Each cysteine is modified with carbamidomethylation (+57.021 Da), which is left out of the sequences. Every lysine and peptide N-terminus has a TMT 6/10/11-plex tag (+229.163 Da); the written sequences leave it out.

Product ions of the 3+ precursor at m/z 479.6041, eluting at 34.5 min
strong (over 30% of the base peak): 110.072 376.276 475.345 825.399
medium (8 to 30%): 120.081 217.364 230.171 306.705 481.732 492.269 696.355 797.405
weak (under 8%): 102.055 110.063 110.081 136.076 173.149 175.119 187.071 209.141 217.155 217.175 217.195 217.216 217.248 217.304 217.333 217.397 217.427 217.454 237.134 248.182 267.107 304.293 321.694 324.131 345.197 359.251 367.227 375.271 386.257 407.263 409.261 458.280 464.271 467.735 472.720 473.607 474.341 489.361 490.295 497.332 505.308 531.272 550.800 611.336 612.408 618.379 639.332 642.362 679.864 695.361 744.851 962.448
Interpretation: DFFGEHVK (high)
Modifications: only the fixed ones
Mass error: +2.7 ppm
Backbone bonds with an ion: 7 of 7
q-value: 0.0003
Protein: Glutathione S-transferase kappa 1 (Gstk1, P24473)
Protein positions: 86-93
Residues the ladder does not order: none
Fragment ions: 110.07 immonium H; 376.28 y1; 475.35 y2; 825.40 b5; 306.71 y3²⁺; 696.36 b4; 481.73 b6²⁺; 797.41 a5; 230.17 intact tag; 120.08 immonium F; 492.27 b2; 345.20 b1; 102.06 immonium E; 639.33 b3; 612.41 y3; 209.14 int. HV-CO; 464.27 a2; 237.13 int. HV; 611.34 a3; 324.13 int. GEH; 187.07 int. GE; 962.45 b6; 359.25 y1-NH3; 472.72 b6-H2O²⁺; 531.27 b7²⁺; 267.11 int. EH

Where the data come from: Sample source (organism): Rattus norvegicus. Digestion of the proteins employed trypsin. Instrument: Q Exactive HF; fragmentation: HCD.